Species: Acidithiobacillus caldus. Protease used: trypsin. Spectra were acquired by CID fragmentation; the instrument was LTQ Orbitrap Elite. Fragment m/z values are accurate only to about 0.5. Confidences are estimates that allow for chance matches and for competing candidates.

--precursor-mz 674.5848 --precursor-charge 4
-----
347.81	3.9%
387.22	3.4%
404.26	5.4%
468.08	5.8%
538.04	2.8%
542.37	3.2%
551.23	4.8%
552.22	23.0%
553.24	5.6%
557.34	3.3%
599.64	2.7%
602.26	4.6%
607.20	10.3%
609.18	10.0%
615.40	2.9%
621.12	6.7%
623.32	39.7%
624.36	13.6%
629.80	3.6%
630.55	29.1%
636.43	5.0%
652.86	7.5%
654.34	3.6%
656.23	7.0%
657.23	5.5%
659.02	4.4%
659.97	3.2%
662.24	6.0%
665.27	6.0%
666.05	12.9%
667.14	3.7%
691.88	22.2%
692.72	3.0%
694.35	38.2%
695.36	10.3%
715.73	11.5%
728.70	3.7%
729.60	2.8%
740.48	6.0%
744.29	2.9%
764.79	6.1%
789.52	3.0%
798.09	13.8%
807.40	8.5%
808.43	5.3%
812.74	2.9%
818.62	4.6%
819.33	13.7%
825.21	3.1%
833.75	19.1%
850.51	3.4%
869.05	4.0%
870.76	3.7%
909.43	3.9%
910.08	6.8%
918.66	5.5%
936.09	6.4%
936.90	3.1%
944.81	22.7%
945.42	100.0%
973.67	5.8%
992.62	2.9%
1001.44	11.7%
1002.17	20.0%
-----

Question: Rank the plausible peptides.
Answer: LKPADFDGDAADLKTGSDALAAFEEK
Est. probability: 0.99

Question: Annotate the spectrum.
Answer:
y4 552.22
y5 623.32
y6 694.35
y7 807.40
y14++ 740.48
y15++ 798.09
y16++ 833.75
y17++ 869.05
b12++ 609.18
b19++ 945.42
b19+++ 630.55
b20++ 1001.44
b21+++ 691.88
b22+++ 715.73
y3-H2O 387.22
y4 iso1 553.24
y5 iso1 624.36
y6 iso1 695.36

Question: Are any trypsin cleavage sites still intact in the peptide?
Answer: 1 skipped, after K14.

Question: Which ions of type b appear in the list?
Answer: b12, b19, b20, b21 and b22.

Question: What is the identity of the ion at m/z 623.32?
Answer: At m/z 623.32: y5, corresponding to the last 5 residues (AFEEK), charge 1+.

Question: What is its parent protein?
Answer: Glycine cleavage system H protein (gcvH, A0A1E7YQA6), residues 98 to 123.